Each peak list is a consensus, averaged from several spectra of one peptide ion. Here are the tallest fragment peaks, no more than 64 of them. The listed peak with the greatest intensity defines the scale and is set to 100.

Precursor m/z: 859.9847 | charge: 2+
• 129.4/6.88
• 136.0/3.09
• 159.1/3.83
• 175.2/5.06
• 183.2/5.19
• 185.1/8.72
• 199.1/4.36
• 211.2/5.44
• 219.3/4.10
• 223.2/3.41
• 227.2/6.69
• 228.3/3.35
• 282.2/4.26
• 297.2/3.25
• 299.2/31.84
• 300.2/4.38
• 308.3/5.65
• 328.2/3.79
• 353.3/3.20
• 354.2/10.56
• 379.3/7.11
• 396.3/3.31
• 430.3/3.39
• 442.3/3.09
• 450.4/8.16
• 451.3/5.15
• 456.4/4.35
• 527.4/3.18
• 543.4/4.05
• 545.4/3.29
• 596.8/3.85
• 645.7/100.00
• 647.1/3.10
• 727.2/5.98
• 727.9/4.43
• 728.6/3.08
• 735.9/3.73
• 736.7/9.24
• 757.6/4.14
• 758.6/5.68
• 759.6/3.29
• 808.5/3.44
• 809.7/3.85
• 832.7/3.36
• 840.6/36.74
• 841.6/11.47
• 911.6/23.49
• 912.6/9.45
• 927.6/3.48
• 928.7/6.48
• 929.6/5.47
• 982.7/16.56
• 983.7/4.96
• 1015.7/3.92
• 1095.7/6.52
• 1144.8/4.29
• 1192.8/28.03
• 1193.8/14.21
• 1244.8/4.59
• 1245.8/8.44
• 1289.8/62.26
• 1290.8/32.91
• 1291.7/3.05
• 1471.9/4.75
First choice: LANMPPLAAPTVSPLAR
Certainty: 99%
Calculated mass: 1717.9549 Da; Matched intensity: 68%; Order taken from the database: L1-A2, P10-V12, S13-A16
Assigned peaks: 175.2 [y1] | 185.1 [b2] | 282.2 [b3-NH3] | 299.2 [b3] | 430.3 [b4] | 527.4 [b5] | 543.4 [y5] | 645.7 [y13 2+] | 808.5 [b8] | 840.6 [y8] | 841.6 [y8 iso1] | 911.6 [y9] | 912.6 [y9 iso1] | 982.7 [y10] | 983.7 [y10 iso1] | 1095.7 [y11] | 1192.8 [y12] | 1193.8 [y12 iso1] | 1245.8 [b13-H2O] | 1289.8 [y13] | 1290.8 [y13 iso1]

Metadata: The sample was obtained from Zea mays. Fragmentation was carried out by HCD. Expect fragment mass errors of up to 0.5 m/z.